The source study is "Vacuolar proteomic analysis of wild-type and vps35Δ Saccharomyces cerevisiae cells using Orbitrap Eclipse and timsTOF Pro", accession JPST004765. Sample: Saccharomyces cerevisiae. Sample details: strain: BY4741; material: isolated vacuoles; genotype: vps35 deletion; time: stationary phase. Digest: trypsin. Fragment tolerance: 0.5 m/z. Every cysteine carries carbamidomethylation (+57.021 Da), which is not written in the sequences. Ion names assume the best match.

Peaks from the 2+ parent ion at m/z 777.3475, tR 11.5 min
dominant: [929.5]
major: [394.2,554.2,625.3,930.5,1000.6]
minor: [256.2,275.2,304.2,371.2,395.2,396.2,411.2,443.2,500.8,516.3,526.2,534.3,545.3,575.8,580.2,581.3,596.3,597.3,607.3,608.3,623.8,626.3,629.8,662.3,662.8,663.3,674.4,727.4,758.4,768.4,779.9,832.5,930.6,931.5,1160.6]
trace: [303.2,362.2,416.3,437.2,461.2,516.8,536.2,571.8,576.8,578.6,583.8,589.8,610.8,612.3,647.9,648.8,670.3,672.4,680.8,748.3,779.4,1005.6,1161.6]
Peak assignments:
y2 +QR 303.2
y3 +L 416.3
y4 +E 545.3
y5 +E 674.4
y7 +GT 832.5
y8 +P 929.5
y9 +A 1000.6
y9^2 500.8
y10 +C 1160.6
y11^2 +Y 662.3
b3 +TEY 394.2
b4 +C 554.2
b5 +A 625.3
b7 +PG 779.4
y6-NH3 758.4
b4-H2O 536.2
b5-H2O 607.3
a4 526.2
a5 597.3
parent-H2O^2 768.4
b3 M+1 395.2
b5 M+1 626.3
y8 M+1 930.5
y10 M+1 1161.6
Possible sequences:
#1 TEYCAPGTEELQR 0.99
Molecular formula: C64H100N18O25S
Precursor error: -1.5 ppm
Organism: Saccharomyces cerevisiae
Observed mass: 1552.680 Da
Residues whose order the peaks leave open: T1-E2, Q12-R13